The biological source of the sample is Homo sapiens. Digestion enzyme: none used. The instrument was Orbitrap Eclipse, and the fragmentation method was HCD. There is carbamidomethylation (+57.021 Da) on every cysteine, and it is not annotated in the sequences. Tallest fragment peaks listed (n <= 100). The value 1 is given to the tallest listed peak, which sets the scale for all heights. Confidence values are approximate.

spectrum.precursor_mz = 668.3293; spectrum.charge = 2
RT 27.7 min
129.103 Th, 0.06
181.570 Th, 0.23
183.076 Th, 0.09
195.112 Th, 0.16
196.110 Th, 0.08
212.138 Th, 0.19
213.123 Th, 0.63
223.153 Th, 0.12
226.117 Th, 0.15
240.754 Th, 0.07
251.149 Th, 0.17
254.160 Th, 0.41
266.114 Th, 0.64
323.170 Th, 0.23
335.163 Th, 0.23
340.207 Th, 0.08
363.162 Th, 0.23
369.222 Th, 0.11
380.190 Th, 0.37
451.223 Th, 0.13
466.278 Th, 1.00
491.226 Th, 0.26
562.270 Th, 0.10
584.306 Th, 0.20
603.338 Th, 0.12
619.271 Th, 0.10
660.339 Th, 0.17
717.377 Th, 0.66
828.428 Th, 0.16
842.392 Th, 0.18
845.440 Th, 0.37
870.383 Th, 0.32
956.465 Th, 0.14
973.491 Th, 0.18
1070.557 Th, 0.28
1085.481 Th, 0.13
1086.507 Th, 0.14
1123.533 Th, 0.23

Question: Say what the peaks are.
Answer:
ion	m/z
y2	213.123
y3	369.222
y4	466.278
y5	603.338
y7	717.377
y8	845.440
y9	973.491
y10	1070.557
y11(2+)	584.306
b3	266.114
b4	363.162
b5	491.226
b6	619.271
b9	870.383
b11	1123.533
b11(2+)	562.270
y2-H2O	195.112
y9-NH3	956.465
a9	842.392
int PQ	226.117
int PR	254.160
int PPQ	323.170
int GPPQ	380.190

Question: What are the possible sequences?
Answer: (-17.03)-QGPPQQGGHPRPP
ID confidence: 99%

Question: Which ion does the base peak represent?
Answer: For m/z 466.278, the assignment is y4: the last 4 residues (PRPP), charge 1+.

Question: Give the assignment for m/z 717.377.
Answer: m/z: 717.377 | Ion: y7 | Description: the last 7 residues (GGHPRPP), charge 1+

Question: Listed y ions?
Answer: y2, y3, y4, y5, y7, y8, y9, y10 and y11.